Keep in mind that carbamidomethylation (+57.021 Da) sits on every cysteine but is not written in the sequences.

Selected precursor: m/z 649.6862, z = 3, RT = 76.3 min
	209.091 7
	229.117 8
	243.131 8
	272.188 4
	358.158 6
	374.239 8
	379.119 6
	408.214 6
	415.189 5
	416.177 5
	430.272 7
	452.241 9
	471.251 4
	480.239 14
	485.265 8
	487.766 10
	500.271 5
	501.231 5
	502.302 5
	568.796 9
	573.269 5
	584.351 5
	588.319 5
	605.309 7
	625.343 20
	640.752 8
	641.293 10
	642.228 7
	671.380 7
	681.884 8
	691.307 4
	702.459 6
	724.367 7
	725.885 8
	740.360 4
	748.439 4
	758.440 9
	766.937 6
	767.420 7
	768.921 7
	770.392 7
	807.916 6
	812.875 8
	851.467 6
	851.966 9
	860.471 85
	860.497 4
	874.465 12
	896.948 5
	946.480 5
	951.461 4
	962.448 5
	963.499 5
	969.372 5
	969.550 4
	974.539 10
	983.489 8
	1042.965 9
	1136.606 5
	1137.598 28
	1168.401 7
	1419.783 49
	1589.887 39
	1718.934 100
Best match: DIEGIGIIYLDDKDIVR
Conf.: firm, 99%
Theoretical neutral mass: 1946.0361 Da
Share of listed intensity explained: 40%
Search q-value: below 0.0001
Protein match: PhoH-like protein (SAMN05444388_12114, A0A1M7FNI2)
Protein positions: 282-298
Organism: Flavobacterium johnsoniae
Order not shown by the fragments: D1-I2, Y9-K13, D14-R17
Fragment ions: b2 at 229.117, b3 at 358.158, b4 at 415.189, y4-NH3 at 485.265, y4 at 502.302, y9++ at 568.796, y10++ at 625.343, y11++ at 681.884, y13++ at 766.937, y15-NH3++ at 851.467, y15-NH3++ isotope at 851.966, y9 at 1136.606, y12 at 1419.783, y14 at 1589.887, y15 at 1718.934

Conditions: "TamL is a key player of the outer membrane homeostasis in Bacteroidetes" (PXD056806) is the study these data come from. The sample material stems from Flavobacterium johnsoniae. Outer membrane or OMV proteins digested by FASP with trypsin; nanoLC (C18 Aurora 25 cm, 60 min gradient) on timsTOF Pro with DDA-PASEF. Conditions of this sample: medium: CYE medium. The proteins underwent trypsin digestion. The measurements were made on timsTOF Pro.